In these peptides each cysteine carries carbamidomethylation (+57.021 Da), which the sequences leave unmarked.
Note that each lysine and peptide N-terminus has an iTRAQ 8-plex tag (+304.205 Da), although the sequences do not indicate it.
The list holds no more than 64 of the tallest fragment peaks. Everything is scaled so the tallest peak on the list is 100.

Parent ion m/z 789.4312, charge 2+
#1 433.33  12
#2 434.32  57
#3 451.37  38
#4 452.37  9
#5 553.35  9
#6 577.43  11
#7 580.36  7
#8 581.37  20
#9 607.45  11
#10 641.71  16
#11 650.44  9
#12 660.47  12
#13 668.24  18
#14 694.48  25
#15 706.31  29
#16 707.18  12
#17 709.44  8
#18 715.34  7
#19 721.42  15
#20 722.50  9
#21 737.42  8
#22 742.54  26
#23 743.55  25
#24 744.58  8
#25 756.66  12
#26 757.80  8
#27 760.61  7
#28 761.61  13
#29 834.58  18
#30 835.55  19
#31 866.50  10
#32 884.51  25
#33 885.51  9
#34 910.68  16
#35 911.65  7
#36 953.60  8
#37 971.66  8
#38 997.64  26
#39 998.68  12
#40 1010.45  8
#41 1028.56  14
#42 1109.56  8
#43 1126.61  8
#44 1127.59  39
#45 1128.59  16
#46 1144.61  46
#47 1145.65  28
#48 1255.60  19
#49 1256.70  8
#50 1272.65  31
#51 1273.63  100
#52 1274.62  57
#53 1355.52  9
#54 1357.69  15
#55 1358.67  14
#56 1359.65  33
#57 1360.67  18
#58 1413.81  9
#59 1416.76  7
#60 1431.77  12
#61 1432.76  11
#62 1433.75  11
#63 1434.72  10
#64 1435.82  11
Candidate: EFSSESGVK
Estimated confidence: confident, 99%
Runners-up: n/a
Modifications: only the fixed ones | Explained intensity: 42% | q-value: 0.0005 | Order taken from the database: S4-E5
Labelled peaks:
451.37  y1
607.45  y3
694.48  y4
910.68  y6
997.64  y7
1144.61  y8
434.32  b1
581.37  b2
884.51  b5
1028.56  b7
1127.59  b8
433.33  y1-H2O
1126.61  y8-H2O
650.44  b3-H2O
737.42  b4-H2O
866.50  b5-H2O
953.60  b6-H2O
1010.45  b7-H2O
1109.56  b8-H2O
553.35  a2
452.37  y1 13C
885.51  b5 13C
911.65  y6 13C
998.68  y7 13C
1128.59  b8 13C
1145.65  y8 13C

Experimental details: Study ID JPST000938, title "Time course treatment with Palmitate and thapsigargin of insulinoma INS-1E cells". The sample was sourced from Rattus rattus. Sample details: material: INS-1E insulinoma cells; strain: INS-1E. The protein sample was treated with trypsin for digestion. Tandem mass spectra were obtained on LTQ Orbitrap Velos by means of CID fragmentation. Fragments were measured at unit resolution, so match them within 0.5 m/z.